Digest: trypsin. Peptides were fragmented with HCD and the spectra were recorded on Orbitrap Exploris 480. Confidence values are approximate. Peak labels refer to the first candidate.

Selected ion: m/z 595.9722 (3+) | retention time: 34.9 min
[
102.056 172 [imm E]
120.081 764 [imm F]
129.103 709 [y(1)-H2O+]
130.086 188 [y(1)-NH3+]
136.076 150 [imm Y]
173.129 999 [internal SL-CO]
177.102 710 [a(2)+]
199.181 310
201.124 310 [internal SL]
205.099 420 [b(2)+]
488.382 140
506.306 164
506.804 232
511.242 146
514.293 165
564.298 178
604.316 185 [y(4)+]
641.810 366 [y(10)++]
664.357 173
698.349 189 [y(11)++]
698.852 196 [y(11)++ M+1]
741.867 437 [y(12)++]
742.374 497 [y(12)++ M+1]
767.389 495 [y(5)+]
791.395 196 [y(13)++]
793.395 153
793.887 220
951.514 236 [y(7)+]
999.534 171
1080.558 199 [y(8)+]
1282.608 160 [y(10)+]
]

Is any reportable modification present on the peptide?
No, none to report.

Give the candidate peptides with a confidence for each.
GFVSLSDEAIYWDRK (very likely)